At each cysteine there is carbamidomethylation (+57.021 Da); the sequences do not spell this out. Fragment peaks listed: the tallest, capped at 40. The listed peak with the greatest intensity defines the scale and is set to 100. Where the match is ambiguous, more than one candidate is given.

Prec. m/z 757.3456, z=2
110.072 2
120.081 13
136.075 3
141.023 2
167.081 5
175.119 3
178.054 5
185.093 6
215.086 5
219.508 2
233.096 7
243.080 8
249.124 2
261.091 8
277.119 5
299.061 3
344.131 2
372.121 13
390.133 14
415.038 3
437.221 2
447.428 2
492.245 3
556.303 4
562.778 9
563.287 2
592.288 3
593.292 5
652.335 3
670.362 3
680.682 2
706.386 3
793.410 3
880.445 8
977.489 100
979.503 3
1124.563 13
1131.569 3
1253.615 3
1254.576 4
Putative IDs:
1) EMEFPSSLTSTER: 99%
Mass error: +0.0 ppm; Bond coverage: 9 of 12; From protein: 3'-5' RNA helicase YTHDC2 (YTHDC2, Q9H6S0); Location: 63-75; Organism: Homo sapiens
Peak assignments: 175.119 -> y1, 492.245 -> y4, 593.292 -> y5, 706.386 -> y6, 793.410 -> y7, 880.445 -> y8, 977.489 -> y9, 1124.563 -> y10, 562.778 -> y10^2+, 1253.615 -> y11, 261.091 -> b2, 390.133 -> b3, 243.080 -> b2-18, 372.121 -> b3-18, 233.096 -> a2, 167.081 -> internal PS-18, 185.093 -> internal PS, 249.124 -> internal EF-28, 277.119 -> internal EF, 120.081 -> imm F

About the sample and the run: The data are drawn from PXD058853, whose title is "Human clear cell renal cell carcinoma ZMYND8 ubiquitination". The sample derives from Homo sapiens. 293T cells expressing HA- or Flag-tagged ZMYND8, ubiquitin and SPOP; anti-HA/anti-Flag agarose pull-down, SDS elution, trypsin digestion; EASY-nLC 1200 reversed-phase nanoLC, Orbitrap Exploris 480, HCD MS/MS, data-dependent acquisition. Sample details: strain: HEK293T; material: cell lysate immunoprecipitate; genotype: overexpression of tagged ZMYND8, ubiquitin and SPOP. Cleaved with trypsin. Where isotope peaks gave a fragment's charge, it was converted to its singly charged m/z.